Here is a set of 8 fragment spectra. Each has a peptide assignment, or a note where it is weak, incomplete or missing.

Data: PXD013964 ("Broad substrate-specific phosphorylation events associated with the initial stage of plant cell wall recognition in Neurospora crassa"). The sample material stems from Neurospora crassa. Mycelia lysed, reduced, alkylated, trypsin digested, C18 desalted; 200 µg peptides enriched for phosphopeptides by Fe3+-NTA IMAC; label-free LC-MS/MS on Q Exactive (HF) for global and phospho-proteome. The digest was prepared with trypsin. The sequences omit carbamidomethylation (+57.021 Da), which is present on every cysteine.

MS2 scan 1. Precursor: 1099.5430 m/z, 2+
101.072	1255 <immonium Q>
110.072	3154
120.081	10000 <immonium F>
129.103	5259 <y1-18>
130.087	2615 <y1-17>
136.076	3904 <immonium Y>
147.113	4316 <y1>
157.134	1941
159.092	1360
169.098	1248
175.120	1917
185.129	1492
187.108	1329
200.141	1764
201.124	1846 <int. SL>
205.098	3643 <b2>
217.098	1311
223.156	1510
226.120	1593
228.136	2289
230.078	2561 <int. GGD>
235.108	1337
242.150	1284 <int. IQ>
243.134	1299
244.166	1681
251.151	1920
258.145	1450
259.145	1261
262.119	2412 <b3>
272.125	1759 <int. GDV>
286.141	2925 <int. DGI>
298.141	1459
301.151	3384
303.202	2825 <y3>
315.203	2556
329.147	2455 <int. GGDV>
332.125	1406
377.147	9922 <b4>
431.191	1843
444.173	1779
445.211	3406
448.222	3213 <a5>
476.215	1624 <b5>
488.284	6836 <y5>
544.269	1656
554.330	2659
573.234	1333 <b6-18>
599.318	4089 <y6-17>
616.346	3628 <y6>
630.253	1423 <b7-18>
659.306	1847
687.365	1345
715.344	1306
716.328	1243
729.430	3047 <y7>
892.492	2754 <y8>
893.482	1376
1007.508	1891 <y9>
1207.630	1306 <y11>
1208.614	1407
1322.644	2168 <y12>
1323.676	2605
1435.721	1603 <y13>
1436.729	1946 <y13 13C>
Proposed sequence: FGGDVDGIIDSLDYIQGQGVK selected as M+2
ID confidence: 0.99
Chemical formula: C97H150N24O34
Theoretical neutral mass: 2195.0746 Da
Protein: alpha-1,3-glucan synthase (NCU08132, Q7S4J9)

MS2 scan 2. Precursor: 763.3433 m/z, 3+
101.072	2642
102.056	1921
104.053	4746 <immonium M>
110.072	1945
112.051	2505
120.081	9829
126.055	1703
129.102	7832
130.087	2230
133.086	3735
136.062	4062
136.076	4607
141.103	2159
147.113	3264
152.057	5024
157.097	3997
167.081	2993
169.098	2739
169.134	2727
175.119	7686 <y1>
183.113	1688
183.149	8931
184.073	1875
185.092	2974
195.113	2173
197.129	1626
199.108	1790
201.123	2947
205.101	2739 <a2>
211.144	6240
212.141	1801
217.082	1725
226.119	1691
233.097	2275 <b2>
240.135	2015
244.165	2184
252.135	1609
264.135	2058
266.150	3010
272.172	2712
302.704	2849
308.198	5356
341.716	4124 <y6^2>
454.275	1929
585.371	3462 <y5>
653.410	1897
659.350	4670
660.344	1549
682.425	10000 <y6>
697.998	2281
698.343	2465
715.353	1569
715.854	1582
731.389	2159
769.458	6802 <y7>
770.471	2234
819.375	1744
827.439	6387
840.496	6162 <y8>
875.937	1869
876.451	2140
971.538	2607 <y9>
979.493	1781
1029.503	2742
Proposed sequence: TMS(ph)PVTDSNSDTMASPPVLTR selected as M+1
ID confidence: 0.50
Could also be: TMSPVTDSNS(ph)DTMASPPVLTR selected as M+1 (confidence 0.15); TMSPVTDS(ph)NSDTMASPPVLTR selected as M+1 (confidence 0.10); TMSPVTDSNSDT(ph)MASPPVLTR selected as M+1 (confidence 0.10)

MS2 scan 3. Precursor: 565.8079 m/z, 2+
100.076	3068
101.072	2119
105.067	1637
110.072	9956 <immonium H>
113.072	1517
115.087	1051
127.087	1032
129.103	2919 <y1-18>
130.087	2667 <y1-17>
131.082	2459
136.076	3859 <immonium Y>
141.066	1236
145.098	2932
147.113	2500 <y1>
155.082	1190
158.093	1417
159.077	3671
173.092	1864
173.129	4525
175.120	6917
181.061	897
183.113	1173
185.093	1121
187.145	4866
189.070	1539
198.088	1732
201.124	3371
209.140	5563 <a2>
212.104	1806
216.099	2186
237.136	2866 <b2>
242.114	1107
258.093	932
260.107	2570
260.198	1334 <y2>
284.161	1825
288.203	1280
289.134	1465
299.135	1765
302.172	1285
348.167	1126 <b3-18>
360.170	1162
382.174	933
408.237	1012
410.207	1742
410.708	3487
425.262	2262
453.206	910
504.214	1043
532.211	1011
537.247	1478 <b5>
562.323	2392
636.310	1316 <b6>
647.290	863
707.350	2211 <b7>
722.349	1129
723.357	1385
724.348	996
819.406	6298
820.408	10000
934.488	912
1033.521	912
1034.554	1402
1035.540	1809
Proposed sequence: HVENGVAYLK selected as M+1
ID confidence: 0.85
Chemical formula: C51H80N14O15
Theoretical neutral mass: 1128.5928 Da
Protein: Small ribosomal subunit protein mS41 (fyv4, Q1K6Q3)

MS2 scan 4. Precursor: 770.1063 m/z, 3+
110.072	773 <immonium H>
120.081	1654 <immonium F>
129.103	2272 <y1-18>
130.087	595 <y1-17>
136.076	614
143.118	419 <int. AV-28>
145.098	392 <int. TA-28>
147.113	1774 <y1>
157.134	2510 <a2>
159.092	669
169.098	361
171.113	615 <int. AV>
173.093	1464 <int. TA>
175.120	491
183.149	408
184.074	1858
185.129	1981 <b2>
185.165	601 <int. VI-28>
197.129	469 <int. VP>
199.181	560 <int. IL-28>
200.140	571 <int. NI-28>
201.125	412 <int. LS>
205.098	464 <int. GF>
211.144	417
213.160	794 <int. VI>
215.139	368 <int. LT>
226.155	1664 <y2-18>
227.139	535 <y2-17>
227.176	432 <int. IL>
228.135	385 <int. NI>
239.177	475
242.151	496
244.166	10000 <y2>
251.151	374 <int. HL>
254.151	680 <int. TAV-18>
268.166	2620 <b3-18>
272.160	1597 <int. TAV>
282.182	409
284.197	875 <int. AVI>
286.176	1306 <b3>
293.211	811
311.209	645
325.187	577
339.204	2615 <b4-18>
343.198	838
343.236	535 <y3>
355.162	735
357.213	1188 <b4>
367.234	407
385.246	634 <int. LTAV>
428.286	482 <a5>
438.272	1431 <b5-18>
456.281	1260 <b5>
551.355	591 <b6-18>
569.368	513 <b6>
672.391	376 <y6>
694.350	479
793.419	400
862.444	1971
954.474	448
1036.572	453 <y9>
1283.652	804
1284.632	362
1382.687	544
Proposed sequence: ALTAVILGFASNINHLSELVPK selected as M+1
ID confidence: 0.80
Could also be: ALTAVILGFASN(deam)INHLSELVPK (confidence 0.05)
Protein: nitric oxide dioxygenase (NCU02096, Q7SDB4)

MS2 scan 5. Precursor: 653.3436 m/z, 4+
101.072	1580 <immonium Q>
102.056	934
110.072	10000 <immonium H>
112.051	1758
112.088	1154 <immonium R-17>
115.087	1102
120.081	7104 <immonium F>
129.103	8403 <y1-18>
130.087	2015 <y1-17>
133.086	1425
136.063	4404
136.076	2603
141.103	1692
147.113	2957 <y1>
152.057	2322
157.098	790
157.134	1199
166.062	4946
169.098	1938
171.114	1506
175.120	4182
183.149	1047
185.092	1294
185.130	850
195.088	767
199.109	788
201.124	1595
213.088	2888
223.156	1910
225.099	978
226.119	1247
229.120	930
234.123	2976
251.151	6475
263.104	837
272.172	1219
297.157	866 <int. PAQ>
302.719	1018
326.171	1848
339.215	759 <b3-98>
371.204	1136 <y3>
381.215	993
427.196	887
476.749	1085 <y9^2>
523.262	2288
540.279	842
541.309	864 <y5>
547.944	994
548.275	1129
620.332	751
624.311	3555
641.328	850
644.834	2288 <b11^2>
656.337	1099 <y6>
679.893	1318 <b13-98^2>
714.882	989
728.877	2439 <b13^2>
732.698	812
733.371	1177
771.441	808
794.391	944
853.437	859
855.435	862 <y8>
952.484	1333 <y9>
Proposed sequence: LRS(ph)PSPFRPAVPAISPAQDGISHK selected as M+2
ID confidence: 0.65
Could also be: LRSPS(ph)PFRPAVPAISPAQDGISHK selected as M+2 (confidence 0.20)
Protein: Uncharacterized protein (NCU07416, V5IQW0)

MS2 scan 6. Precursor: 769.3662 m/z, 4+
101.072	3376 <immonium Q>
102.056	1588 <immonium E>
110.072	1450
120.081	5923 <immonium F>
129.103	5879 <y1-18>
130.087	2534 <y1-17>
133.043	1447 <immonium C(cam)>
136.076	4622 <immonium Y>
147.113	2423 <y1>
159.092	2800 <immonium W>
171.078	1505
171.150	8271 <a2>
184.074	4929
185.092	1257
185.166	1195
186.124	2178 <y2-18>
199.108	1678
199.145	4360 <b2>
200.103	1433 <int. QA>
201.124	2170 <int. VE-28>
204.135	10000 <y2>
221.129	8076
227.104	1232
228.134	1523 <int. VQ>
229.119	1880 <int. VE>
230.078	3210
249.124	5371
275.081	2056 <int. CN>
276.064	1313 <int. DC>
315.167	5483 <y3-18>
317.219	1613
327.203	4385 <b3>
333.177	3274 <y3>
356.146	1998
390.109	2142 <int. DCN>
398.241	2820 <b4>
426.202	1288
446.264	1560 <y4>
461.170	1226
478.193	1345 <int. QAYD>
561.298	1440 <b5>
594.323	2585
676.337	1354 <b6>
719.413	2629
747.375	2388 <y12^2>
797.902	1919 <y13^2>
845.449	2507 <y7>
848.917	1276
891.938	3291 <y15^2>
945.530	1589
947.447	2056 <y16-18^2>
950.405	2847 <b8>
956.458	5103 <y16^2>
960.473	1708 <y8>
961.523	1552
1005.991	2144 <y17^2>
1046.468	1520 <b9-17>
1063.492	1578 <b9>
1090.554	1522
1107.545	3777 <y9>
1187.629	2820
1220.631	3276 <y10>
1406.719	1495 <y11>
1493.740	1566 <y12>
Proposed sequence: VVQAYDCNLVESTTSWLFDRNEIEGK selected as M+1
ID confidence: 0.98
Chemical formula: C134H205N35O46S
Theoretical neutral mass: 3072.4499 Da
Protein: Curved DNA-binding protein (NCU00422, U9W548)

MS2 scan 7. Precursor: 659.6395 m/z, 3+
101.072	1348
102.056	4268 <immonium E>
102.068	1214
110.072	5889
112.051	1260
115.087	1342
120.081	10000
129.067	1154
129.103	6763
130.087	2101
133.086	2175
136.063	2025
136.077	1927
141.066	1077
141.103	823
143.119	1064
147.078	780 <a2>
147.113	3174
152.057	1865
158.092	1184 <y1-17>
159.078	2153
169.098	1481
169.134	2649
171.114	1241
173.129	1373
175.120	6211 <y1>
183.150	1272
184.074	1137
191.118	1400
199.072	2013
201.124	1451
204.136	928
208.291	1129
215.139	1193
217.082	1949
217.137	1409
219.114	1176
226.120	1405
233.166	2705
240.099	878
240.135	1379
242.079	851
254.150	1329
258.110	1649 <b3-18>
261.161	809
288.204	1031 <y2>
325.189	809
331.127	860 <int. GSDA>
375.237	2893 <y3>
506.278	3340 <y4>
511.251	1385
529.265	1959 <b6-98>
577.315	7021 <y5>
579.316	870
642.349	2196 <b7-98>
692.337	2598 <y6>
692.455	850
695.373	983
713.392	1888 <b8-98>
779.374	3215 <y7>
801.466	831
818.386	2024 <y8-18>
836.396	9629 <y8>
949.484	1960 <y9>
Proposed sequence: SSTLS(ph)ALASELGSDAMSIR selected as M+1
ID confidence: 0.35
Could also be: S(ph)STLSALASELGSDAMSIR selected as M+1 (confidence 0.25); SS(ph)TLSALASELGSDAMSIR selected as M+1 (confidence 0.20); SST(ph)LSALASELGSDAMSIR selected as M+1 (confidence 0.10)
Protein: Low-temperature viability protein ltv1 (NCU04165, Q1K6P5)

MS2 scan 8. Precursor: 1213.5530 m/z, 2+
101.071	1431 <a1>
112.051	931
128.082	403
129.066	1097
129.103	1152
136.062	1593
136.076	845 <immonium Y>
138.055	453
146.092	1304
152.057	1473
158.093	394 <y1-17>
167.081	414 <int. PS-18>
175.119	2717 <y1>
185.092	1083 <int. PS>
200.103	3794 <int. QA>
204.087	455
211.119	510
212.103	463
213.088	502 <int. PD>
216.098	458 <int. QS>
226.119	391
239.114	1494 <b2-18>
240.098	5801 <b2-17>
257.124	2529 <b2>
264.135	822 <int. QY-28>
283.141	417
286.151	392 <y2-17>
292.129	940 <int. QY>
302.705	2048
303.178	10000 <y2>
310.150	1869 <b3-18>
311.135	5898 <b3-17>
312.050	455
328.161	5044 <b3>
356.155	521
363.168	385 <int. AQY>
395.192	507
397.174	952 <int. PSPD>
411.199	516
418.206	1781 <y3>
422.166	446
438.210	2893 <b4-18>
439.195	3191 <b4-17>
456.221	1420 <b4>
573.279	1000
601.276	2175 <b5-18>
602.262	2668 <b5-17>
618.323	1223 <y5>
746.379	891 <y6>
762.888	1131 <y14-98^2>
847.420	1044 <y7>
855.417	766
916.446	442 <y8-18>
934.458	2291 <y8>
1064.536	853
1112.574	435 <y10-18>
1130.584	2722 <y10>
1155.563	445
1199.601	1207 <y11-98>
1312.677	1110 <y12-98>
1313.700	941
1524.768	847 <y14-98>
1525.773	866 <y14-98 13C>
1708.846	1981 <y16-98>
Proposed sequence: QQAQYPSPDIS(ph)PVSTQSIDQR selected as M+1
ID confidence: 0.99
Chemical formula: C99H158N29O40P
Theoretical neutral mass: 2424.0958 Da
Protein: Uncharacterized protein (NCU04732, Q7S6H3)